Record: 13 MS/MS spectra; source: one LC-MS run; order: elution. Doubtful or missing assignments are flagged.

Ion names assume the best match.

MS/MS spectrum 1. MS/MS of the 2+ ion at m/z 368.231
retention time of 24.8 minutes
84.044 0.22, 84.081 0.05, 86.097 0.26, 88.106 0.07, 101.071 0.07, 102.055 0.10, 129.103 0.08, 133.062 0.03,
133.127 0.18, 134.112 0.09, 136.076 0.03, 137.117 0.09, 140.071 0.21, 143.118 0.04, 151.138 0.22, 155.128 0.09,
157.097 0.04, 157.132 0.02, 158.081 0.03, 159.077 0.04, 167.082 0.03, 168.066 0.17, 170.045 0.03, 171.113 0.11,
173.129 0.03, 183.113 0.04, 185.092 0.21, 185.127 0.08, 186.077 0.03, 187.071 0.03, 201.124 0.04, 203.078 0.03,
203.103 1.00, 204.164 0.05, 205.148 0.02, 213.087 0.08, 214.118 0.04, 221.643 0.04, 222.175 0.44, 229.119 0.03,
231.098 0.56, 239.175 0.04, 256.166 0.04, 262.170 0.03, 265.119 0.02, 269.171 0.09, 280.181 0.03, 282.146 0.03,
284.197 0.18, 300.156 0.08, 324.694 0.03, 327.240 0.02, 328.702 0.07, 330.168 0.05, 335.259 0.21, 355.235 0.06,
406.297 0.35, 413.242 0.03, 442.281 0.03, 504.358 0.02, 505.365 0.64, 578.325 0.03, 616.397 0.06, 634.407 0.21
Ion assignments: 151.138 -> y1, 222.175 -> y2, 335.259 -> y3, 406.297 -> y4, 505.365 -> y5, 634.407 -> y6, 231.098 -> b2, 330.168 -> b3, 133.127 -> y1-H2O, 134.112 -> y1-NH3, 204.164 -> y2-H2O, 205.148 -> y2-NH3, 616.397 -> y6-H2O, 213.087 -> b2-H2O, 203.103 -> a2, 143.118 -> internal VA-CO, 157.132 -> internal AL-CO, 171.113 -> internal VA, 185.127 -> internal AL, 201.124 -> internal EV-CO, 229.119 -> internal EV, 256.166 -> internal ALA, 282.146 -> internal EVA-H2O, 284.197 -> internal VAL, 300.156 -> internal EVA, 355.235 -> internal VALA, 413.242 -> internal EVAL, 84.044 -> E-H2O immonium, 86.097 -> L/I immonium, 102.055 -> E immonium
First choice: TEVALAK[+4.0251], 99%
Calculated monoisotopic mass: 734.4476 Da
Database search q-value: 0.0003
Organism: Homo sapiens

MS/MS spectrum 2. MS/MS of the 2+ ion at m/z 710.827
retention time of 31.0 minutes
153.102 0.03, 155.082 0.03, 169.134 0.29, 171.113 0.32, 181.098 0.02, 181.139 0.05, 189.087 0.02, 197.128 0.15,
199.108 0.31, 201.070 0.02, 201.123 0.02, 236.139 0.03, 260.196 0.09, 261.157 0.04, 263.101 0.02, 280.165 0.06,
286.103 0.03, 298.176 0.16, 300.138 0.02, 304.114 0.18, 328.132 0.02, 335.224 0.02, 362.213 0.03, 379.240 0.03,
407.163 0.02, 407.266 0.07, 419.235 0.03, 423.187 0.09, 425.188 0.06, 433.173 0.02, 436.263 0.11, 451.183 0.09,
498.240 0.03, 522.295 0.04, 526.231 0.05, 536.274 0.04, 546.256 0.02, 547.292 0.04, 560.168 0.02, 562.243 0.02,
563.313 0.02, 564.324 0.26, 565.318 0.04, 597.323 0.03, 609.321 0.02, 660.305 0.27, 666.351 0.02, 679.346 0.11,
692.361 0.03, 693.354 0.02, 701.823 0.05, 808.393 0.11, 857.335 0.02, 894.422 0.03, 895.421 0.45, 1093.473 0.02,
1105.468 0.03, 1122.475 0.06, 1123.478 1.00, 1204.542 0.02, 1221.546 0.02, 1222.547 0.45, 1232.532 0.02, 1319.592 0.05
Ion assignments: 181.139 -> y1, 379.240 -> y3, 436.263 -> y4, 564.324 -> y5, 679.346 -> y6, 808.393 -> y7, 895.421 -> y8, 1123.478 -> y9, 562.243 -> y9²⁺, 1222.547 -> y10, 1319.592 -> y11, 660.305 -> y11²⁺, 199.108 -> b2, 298.176 -> b3, 526.231 -> b4, 857.335 -> b7, 362.213 -> y3-NH3, 419.235 -> y4-NH3, 547.292 -> y5-NH3, 1105.468 -> y9-H2O, 1204.542 -> y10-H2O, 181.098 -> b2-H2O, 280.165 -> b3-H2O, 171.113 -> a2, 498.240 -> a4, 701.823 -> precursor-H2O²⁺, 155.082 -> internal GP, 169.134 -> internal PV-CO, 197.128 -> internal PV, 300.138 -> internal VC[+125.0477]-CO, 328.132 -> internal VC[+125.0477], 425.188 -> internal PVC[+125.0477], 560.168 -> internal C[+125.0477]SED
First choice: TPVC[+125.0477]SEDQGPTR[+6.0201], 90%
Organism: Homo sapiens

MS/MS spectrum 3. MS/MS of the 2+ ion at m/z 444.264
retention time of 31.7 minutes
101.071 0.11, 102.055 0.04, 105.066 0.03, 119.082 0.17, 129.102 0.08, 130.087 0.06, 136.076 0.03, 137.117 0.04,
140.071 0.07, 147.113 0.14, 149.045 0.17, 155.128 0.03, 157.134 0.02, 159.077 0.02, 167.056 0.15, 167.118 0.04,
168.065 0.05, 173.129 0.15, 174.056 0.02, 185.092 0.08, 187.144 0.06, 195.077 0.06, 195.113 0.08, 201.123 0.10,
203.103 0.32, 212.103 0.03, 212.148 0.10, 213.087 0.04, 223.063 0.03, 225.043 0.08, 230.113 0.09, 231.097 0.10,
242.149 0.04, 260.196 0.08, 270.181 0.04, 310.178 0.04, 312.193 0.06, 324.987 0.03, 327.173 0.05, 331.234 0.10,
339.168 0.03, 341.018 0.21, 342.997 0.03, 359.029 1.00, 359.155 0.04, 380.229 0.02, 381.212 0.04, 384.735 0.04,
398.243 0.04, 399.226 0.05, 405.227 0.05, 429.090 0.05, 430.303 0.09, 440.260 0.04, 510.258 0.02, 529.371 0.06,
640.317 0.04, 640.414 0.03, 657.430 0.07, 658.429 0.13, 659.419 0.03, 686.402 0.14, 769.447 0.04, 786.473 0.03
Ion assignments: 147.113 -> y1, 260.196 -> y2, 331.234 -> y3, 430.303 -> y4, 529.371 -> y5, 657.430 -> y6, 786.473 -> y7, 231.097 -> b2, 359.155 -> b3, 129.102 -> y1-H2O, 130.087 -> y1-NH3, 769.447 -> y7-NH3, 213.087 -> b2-H2O, 203.103 -> a2, 270.181 -> internal VVA, 398.243 -> internal QVVA, 101.071 -> Q immonium
First choice: TQ[+0.9840]QVVAIK, 85%; alternatively TQQ[+0.9840]VVAIK, 15%
The doubt is over which residue is modified.
Calculated monoisotopic mass: 886.5124 Da
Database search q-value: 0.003
Organism: Homo sapiens

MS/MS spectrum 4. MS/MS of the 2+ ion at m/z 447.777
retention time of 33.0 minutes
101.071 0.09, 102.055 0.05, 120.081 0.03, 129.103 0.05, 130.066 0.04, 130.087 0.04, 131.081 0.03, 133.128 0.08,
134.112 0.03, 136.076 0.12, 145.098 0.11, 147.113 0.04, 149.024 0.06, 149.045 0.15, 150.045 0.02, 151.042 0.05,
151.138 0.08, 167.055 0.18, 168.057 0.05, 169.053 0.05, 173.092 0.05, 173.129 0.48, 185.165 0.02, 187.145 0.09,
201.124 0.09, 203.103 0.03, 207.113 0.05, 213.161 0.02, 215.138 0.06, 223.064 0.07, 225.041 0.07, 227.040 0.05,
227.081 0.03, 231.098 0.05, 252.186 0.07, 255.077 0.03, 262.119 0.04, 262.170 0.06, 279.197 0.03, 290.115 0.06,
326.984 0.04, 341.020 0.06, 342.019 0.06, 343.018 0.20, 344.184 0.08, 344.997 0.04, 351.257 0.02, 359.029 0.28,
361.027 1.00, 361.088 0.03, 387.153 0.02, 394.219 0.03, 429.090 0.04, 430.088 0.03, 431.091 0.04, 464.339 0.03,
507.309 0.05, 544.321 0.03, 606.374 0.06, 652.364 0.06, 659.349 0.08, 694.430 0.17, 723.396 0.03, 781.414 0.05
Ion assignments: 151.138 -> y1, 252.186 -> y2, 351.257 -> y3, 464.339 -> y4, 694.430 -> y6, 201.124 -> b2, 133.128 -> y1-H2O, 134.112 -> y1-NH3, 173.129 -> a2, 102.055 -> E immonium
First choice: TVTELVTK[+4.0251], 80%; alternatively another sequence or form, 20%

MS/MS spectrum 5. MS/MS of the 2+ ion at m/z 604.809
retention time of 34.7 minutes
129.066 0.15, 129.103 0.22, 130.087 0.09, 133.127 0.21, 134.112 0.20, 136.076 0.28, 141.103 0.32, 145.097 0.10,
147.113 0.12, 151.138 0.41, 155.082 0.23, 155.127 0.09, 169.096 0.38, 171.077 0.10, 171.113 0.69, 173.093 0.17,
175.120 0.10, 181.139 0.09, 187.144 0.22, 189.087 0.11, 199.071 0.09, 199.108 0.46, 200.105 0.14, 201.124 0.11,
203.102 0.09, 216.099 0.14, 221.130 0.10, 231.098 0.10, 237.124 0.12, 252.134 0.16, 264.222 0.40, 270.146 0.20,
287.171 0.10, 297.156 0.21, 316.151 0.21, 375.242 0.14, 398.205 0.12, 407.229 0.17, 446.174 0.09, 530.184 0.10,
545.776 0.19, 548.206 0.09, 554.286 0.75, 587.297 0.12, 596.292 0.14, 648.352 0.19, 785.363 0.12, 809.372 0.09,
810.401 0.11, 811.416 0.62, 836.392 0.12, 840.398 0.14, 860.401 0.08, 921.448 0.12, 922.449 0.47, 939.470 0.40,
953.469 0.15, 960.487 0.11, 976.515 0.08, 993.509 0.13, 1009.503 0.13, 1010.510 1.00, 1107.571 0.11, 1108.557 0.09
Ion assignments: 181.139 -> y1, 939.470 -> y7, 1010.510 -> y8, 1107.571 -> y9, 554.286 -> y9²⁺, 199.108 -> b2, 270.146 -> b3, 648.352 -> b6, 922.449 -> y7-NH3, 993.509 -> y8-NH3, 545.776 -> y9-NH3²⁺, 252.134 -> b3-H2O, 171.113 -> a2, 596.292 -> precursor-NH3²⁺
First choice: TPAESR[+6.0201]EHNR[+6.0201], 90%
Calculated monoisotopic mass: 1207.6097 Da
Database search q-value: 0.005
Organism: Homo sapiens

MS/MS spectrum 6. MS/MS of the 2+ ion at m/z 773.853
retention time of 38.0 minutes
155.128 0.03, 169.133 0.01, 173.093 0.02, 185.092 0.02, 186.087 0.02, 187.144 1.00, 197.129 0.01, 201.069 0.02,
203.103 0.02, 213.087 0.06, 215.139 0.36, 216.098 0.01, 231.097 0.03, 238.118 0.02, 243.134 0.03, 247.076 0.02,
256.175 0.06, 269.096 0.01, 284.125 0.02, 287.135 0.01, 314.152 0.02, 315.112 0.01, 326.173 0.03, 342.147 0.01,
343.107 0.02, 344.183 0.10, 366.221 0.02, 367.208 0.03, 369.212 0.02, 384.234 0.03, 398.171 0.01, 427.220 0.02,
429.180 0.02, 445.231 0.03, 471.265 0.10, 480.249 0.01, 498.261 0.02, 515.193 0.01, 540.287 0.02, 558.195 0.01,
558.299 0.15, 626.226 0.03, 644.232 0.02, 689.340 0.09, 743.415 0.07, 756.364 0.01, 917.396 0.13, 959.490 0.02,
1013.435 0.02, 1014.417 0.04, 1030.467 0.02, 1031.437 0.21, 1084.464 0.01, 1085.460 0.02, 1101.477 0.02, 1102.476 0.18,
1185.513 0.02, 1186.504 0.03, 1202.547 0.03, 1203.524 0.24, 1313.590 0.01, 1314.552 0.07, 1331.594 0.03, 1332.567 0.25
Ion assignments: 155.128 -> y1, 256.175 -> y2, 384.234 -> y3, 471.265 -> y4, 558.299 -> y5, 689.340 -> y6, 917.396 -> y7, 1031.437 -> y8, 1102.476 -> y9, 1203.524 -> y10, 1332.567 -> y11, 215.139 -> b2, 344.183 -> b3, 445.231 -> b4, 366.221 -> y3-H2O, 367.208 -> y3-NH3, 540.287 -> y5-H2O, 1013.435 -> y8-H2O, 1014.417 -> y8-NH3, 1084.464 -> y9-H2O, 1085.460 -> y9-NH3, 1185.513 -> y10-H2O, 1186.504 -> y10-NH3, 1314.552 -> y11-H2O, 197.129 -> b2-H2O, 326.173 -> b3-H2O, 427.220 -> b4-H2O, 498.261 -> b5-H2O, 187.144 -> a2, 173.093 -> internal TA, 186.087 -> internal AN, 203.103 -> internal ET-CO, 213.087 -> internal ET-H2O, 216.098 -> internal SQ, 231.097 -> internal ET, 243.134 -> internal LE, 287.135 -> internal TAN, 315.112 -> internal NC[+125.0477]-CO, 343.107 -> internal NC[+125.0477], 515.193 -> internal TANC[+125.0477]
First choice: TLETANC[+125.0477]MSSQTK[+8.0142], 90%
Organism: Homo sapiens

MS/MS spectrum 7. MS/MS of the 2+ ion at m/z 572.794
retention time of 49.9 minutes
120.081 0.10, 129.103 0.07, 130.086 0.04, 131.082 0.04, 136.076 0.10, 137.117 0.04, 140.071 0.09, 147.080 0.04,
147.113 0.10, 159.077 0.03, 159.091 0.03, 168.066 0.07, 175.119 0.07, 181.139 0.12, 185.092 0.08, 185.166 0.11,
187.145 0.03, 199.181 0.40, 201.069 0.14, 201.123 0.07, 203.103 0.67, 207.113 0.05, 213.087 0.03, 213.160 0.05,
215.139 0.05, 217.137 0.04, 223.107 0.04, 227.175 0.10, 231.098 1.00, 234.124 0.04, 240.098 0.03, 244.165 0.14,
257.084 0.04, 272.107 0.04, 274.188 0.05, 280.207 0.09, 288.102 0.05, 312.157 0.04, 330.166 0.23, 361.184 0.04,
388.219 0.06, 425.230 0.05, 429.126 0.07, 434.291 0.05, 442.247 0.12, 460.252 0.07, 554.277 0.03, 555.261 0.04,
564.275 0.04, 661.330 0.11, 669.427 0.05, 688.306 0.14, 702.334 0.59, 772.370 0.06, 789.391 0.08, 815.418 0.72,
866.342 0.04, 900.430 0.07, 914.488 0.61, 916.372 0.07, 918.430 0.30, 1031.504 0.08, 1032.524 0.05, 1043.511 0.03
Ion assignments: 181.139 -> y1, 442.247 -> y3, 702.334 -> y5, 815.418 -> y6, 914.488 -> y7, 231.098 -> b2, 330.166 -> b3, 213.087 -> b2-H2O, 312.157 -> b3-H2O, 203.103 -> a2, 564.275 -> precursor-NH3²⁺, 185.166 -> internal VL-CO, 213.160 -> internal VL, 120.081 -> F immonium
First choice: TEVLMENFR[+6.0201], 99%
Calculated monoisotopic mass: 1143.5690 Da
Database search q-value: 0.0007
Organism: Homo sapiens

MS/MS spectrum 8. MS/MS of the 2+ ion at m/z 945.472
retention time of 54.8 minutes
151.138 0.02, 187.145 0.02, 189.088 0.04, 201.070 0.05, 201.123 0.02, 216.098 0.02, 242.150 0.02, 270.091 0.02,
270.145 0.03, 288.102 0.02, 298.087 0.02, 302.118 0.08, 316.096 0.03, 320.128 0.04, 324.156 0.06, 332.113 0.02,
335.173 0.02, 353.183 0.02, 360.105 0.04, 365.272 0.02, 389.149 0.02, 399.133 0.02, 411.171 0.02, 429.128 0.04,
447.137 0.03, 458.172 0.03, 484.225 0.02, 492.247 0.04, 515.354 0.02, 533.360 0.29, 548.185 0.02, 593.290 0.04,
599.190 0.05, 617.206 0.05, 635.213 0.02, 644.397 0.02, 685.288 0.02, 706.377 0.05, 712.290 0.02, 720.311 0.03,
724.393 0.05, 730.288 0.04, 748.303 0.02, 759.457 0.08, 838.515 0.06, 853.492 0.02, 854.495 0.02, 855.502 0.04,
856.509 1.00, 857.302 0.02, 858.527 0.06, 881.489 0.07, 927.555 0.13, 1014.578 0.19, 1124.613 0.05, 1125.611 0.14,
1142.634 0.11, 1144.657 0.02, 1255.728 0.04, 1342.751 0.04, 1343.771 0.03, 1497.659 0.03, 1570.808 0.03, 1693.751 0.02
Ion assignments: 151.138 -> y1, 365.272 -> y3, 533.360 -> y5, 759.457 -> y7, 856.509 -> y8, 927.555 -> y9, 1014.578 -> y10, 1142.634 -> y11, 1255.728 -> y12, 1342.751 -> y13, 1570.808 -> y14, 189.088 -> b2, 320.128 -> b3, 548.185 -> b4, 635.213 -> b5, 748.303 -> b6, 515.354 -> y5-H2O, 644.397 -> y6-H2O, 1124.613 -> y11-H2O, 1125.611 -> y11-NH3, 302.118 -> b3-H2O, 617.206 -> b5-H2O, 730.288 -> b6-H2O, 720.311 -> a6, 201.123 -> internal SI, 216.098 -> internal QS, 242.150 -> internal IQ, 270.145 -> internal PAT, 288.102 -> internal C[+125.0477]S-CO, 298.087 -> internal C[+125.0477]S-H2O, 316.096 -> internal C[+125.0477]S, 324.156 -> internal PPE, 332.113 -> internal MC[+125.0477]-CO, 353.183 -> internal SAPP, 360.105 -> internal MC[+125.0477], 429.128 -> internal SMC[+125.0477]-H2O, 447.137 -> internal SMC[+125.0477], 492.247 -> internal PPEPA, 593.290 -> internal PPEPAT
First choice: TSMC[+125.0477]SIQSAPPEPATLK[+4.0251], 90%
Organism: Homo sapiens

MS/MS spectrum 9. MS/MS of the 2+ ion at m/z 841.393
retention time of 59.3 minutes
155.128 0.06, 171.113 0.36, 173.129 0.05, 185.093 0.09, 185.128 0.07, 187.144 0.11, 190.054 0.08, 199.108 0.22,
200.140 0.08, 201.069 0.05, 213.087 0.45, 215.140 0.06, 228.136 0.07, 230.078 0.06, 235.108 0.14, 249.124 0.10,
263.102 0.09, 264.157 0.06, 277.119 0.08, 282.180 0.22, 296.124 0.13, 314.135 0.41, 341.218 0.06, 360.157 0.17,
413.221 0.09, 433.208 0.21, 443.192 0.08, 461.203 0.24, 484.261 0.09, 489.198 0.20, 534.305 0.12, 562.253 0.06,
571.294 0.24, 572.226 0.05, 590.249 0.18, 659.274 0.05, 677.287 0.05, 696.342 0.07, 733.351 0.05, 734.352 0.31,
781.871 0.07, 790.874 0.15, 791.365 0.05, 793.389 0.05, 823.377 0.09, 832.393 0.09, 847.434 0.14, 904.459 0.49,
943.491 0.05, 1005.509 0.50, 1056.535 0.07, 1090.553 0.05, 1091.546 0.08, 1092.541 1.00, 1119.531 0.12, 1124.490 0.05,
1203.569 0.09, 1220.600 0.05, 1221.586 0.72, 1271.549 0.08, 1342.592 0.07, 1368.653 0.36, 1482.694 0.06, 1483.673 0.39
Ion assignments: 185.128 -> y1, 282.180 -> y2, 413.221 -> y3, 484.261 -> y4, 571.294 -> y5, 734.352 -> y6, 847.434 -> y7, 904.459 -> y8, 1005.509 -> y9, 1092.541 -> y10, 1221.586 -> y11, 1368.653 -> y12, 1483.673 -> y13, 790.874 -> y14²⁺, 199.108 -> b2, 314.135 -> b3, 461.203 -> b4, 590.249 -> b5, 677.287 -> b6, 1203.569 -> y11-H2O, 781.871 -> y14-H2O²⁺, 296.124 -> b3-H2O, 443.192 -> b4-H2O, 659.274 -> b6-H2O, 171.113 -> a2, 433.208 -> a4, 562.253 -> a5, 832.393 -> precursor-H2O²⁺, 185.093 -> internal PD-CO, 213.087 -> internal PD, 235.108 -> internal DF-CO, 249.124 -> internal FE-CO, 263.102 -> internal DF, 277.119 -> internal FE, 360.157 -> internal PDF, 489.198 -> internal PDFE
First choice: TPDFESTGLYSAMPR[+10.0083], 99%
Calculated monoisotopic mass: 1680.7693 Da
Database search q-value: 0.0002
Organism: Homo sapiens

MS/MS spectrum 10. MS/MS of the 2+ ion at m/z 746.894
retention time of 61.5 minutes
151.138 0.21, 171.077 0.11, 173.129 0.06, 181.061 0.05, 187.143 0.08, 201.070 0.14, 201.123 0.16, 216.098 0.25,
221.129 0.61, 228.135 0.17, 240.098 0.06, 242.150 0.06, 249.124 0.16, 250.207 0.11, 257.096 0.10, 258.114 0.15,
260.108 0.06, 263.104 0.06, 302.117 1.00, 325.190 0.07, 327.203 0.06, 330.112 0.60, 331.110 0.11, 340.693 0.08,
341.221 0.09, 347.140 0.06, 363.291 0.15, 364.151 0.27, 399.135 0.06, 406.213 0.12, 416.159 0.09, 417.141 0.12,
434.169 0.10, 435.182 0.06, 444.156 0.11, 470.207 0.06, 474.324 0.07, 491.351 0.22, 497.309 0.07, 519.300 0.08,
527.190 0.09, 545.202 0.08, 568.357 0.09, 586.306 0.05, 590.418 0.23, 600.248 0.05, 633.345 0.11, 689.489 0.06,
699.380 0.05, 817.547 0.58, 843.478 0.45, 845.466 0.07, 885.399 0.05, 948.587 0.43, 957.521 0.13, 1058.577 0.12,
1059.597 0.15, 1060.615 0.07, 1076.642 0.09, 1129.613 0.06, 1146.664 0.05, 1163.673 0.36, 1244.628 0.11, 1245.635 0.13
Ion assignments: 151.138 -> y1, 250.207 -> y2, 363.291 -> y3, 491.351 -> y4, 590.418 -> y5, 689.489 -> y6, 817.547 -> y8, 948.587 -> y9, 1076.642 -> y10, 1163.673 -> y11, 330.112 -> b2, 417.141 -> b3, 545.202 -> b4, 474.324 -> y4-NH3, 1146.664 -> y11-NH3, 399.135 -> b3-H2O, 527.190 -> b4-H2O, 302.117 -> a2, 216.098 -> internal SQ, 228.135 -> internal VQ, 242.150 -> internal QL, 260.108 -> internal QM, 327.203 -> internal VVQ, 341.221 -> internal VQL, 347.140 -> internal SQM, 444.156 -> internal C[+125.0477]SQ
First choice: TC[+125.0477]SQMAGVVQLVK[+4.0251], 90%
Organism: Homo sapiens

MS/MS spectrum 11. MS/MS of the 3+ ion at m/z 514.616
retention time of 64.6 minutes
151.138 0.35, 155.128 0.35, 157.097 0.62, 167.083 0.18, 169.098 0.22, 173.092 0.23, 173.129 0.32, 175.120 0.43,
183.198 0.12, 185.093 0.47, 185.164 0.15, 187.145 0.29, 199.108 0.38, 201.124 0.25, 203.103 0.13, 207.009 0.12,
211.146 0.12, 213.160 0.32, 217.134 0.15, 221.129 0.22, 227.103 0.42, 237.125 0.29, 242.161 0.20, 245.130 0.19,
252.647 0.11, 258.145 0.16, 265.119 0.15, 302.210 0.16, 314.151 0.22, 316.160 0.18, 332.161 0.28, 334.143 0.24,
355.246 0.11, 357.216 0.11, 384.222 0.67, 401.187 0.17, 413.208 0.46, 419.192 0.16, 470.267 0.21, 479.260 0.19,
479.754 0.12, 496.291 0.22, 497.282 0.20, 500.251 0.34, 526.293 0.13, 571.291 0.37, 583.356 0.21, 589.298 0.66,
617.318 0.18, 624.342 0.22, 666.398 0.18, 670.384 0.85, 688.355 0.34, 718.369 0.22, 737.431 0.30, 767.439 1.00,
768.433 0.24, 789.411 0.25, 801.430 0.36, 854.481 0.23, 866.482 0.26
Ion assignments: 155.128 -> y1, 242.161 -> y2, 355.246 -> y3, 470.267 -> y4, 583.356 -> y5, 670.384 -> y6, 767.439 -> y7, 384.222 -> y7²⁺, 854.481 -> y8, 185.093 -> b2, 332.161 -> b3, 419.192 -> b4, 589.298 -> b6, 688.355 -> b7, 167.083 -> b2-H2O, 314.151 -> b3-H2O, 401.187 -> b4-H2O, 500.251 -> b5-H2O, 571.291 -> b6-H2O, 157.097 -> a2, 173.129 -> internal SL-CO, 201.124 -> internal SL, 217.134 -> internal PF-CO, 245.130 -> internal PF, 258.145 -> internal SVA, 357.216 -> internal SVAV
First choice: SPFSVAVSPSLDLSK[+8.0142], 99%
Calculated monoisotopic mass: 1540.8228 Da
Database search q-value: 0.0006
Organism: Homo sapiens

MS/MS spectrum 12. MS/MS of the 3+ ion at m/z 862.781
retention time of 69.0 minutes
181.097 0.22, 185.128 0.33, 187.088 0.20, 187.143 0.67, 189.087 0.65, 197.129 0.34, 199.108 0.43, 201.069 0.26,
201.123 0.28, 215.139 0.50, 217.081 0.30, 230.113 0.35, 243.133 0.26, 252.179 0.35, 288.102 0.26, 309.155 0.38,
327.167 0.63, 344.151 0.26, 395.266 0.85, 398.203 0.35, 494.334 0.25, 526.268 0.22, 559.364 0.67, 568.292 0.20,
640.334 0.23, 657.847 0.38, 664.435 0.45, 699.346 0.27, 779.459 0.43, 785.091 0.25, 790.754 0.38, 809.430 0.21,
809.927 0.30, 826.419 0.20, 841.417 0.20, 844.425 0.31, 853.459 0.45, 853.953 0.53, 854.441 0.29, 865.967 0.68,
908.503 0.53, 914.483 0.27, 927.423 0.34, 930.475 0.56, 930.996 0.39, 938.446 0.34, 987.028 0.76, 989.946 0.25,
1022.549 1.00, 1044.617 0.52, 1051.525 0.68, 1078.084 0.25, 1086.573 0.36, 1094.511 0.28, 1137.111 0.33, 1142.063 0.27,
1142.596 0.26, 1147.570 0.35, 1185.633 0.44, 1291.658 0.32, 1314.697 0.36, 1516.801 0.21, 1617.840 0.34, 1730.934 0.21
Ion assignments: 185.128 -> y1, 395.266 -> y3, 494.334 -> y4, 664.435 -> y6, 779.459 -> y7, 908.503 -> y8, 1044.617 -> y9, 1516.801 -> y13, 1617.840 -> y14, 809.430 -> y14²⁺, 1730.934 -> y15, 865.967 -> y15²⁺, 930.475 -> y16²⁺, 987.028 -> y17²⁺, 1022.549 -> y18²⁺, 1086.573 -> y19²⁺, 1137.111 -> y20²⁺, 1185.633 -> y21²⁺, 790.754 -> y21³⁺, 217.081 -> b2, 1078.084 -> y19-NH3²⁺, 189.087 -> a2, 309.155 -> internal PTQ-H2O, 327.167 -> internal PTQ, 398.203 -> internal PTQA, 640.334 -> internal PTQALE, 809.927 -> y14²⁺ iso1
First choice: SEPTQALELTEDDIK[+8.0142]EDGIVPLR[+10.0083], 99%
Calculated monoisotopic mass: 2585.3191 Da
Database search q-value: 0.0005
Organism: Homo sapiens

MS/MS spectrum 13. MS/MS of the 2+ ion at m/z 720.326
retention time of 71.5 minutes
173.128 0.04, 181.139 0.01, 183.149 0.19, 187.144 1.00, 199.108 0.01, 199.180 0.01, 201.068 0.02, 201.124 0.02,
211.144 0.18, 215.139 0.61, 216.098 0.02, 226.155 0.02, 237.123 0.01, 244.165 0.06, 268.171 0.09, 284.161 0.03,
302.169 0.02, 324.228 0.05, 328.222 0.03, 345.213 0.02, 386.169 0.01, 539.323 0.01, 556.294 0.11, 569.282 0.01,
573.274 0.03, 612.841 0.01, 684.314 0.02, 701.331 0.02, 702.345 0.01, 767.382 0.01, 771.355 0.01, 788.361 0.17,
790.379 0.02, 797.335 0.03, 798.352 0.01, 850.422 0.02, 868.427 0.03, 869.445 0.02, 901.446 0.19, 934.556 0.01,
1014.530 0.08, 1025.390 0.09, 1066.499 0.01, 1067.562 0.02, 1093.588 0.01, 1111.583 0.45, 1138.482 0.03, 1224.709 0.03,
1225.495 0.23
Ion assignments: 181.139 -> y1, 268.171 -> y2, 569.282 -> y4, 797.335 -> y5, 1025.390 -> y6, 1138.482 -> y7, 1225.495 -> y8, 215.139 -> b2, 302.169 -> b3, 284.161 -> b3-H2O, 187.144 -> a2, 173.128 -> internal IS-CO, 201.124 -> internal IS
First choice: TISLC[+125.0477]C[+125.0477]WDSR[+6.0201], 85%; alternatively another sequence or form, 15%
Organism: Homo sapiens

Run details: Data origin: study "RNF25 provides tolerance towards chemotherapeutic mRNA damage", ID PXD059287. The biological source of the sample is Homo sapiens. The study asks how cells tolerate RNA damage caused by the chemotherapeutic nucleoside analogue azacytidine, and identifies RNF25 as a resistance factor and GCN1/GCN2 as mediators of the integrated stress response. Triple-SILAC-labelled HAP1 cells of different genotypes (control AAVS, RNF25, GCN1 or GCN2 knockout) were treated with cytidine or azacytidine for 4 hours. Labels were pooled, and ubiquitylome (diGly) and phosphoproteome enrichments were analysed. Sample conditions: strain: HAP1; material: cells; dose: 5 µM; time: 4 hours; extract: diGly (ubiquitin remnant) peptide enrichment. Enzymatic digestion was performed using trypsin. Run on Q Exactive Plus, fragmented with HCD.